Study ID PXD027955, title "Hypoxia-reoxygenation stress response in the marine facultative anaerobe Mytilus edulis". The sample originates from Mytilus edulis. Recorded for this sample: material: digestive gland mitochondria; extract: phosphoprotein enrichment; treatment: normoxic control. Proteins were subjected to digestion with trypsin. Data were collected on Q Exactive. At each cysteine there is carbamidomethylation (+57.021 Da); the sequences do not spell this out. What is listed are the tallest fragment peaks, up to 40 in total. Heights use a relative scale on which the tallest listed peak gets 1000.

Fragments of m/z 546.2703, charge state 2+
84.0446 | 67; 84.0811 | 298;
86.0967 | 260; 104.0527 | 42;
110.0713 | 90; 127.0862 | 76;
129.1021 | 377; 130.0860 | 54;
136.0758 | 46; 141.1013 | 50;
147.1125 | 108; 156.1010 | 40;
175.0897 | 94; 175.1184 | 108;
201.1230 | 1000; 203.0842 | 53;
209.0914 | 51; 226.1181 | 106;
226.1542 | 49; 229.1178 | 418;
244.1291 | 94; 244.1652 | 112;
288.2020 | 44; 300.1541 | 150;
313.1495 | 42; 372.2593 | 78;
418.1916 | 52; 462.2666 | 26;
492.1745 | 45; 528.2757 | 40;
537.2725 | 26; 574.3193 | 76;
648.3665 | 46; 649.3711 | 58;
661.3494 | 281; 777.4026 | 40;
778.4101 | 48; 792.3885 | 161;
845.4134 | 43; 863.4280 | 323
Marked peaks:
- y1, 147.11
- y2, 244.17
- y3, 372.26
- y5, 574.32
- y6, 661.35
- y7, 792.39
- y8, 863.43
- b2, 229.12
- b3, 300.15
- y1-H2O, 129.10
- y1-NH3, 130.09
- y2-H2O, 226.15
- y8-H2O, 845.41
- a2, 201.12
- precursor-H2O^2, 537.27
- int. AM-CO, 175.09
- int. AM, 203.08
- int. DK, 244.13
- int. SSDK, 418.19
- Imm-K-NH3, 84.08
- Imm-L/I, 86.10
- Imm-M, 104.05
Putative IDs:
1. DIAMSSDKPK - 90%
Modified residues: none
Mass error: -6.2 ppm
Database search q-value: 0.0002
Protein's organism: Mytilus edulis
Measured neutral mass: 1090.526 Da
Order taken from the database: D1-I2, S6-D7